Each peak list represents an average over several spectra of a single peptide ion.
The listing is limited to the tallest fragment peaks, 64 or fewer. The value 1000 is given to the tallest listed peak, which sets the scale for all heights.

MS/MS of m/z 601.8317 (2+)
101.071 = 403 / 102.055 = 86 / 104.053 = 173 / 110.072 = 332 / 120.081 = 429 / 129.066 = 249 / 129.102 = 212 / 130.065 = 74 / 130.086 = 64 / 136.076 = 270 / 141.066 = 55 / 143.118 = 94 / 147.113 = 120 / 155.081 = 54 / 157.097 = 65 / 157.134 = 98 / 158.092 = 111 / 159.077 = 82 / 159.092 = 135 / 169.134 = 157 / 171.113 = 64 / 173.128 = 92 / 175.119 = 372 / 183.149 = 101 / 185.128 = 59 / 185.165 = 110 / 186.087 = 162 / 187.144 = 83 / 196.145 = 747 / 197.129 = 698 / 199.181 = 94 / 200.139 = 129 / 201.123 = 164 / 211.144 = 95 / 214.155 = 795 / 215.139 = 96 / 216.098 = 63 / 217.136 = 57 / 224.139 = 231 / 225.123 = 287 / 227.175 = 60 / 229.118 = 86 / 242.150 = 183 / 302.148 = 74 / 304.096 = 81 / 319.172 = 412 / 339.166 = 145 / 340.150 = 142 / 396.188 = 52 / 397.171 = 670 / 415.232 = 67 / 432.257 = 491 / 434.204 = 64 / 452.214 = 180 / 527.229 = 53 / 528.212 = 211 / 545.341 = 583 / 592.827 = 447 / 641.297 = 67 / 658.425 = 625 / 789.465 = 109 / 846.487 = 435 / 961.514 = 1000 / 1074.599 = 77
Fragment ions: 101.071 is a1, 104.053 is imm M, 143.118 is int LG-CO, 158.092 is y1-NH3, 171.113 is int LG, 175.119 is y1, 199.181 is int LL-CO, 201.123 is int ID-CO, 214.155 is a2, 224.139 is b2-H2O, 225.123 is b2-NH3, 227.175 is int LL, 229.118 is int ID, 242.150 is b2, 302.148 is y3-NH3, 304.096 is int DGM, 319.172 is y3, 339.166 is b3-H2O, 340.150 is b3-NH3, 396.188 is b4-H2O, 397.171 is b4-NH3, 415.232 is y4-NH3, 432.257 is y4, 527.229 is b5-H2O, 528.212 is b5-NH3, 545.341 is y5, 592.827 is p-H2O²⁺, 641.297 is b6-NH3, 658.425 is y6, 789.465 is y7, 846.487 is y8, 961.514 is y9, 1074.599 is y10
Proposed peptide: QIDGMLLLGSR
Probability: 99%
Modifications: none
Theoretical neutral mass: 1201.6489 Da
Explained intensity: 63%
Bonds covered: 9 of 10
From protein: HTH-type transcriptional repressor CytR (cytR, P0ACN7)
Position in protein: 123-133
Species: Escherichia coli

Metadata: Taxon: Escherichia coli. Method used for fragmentation: HCD.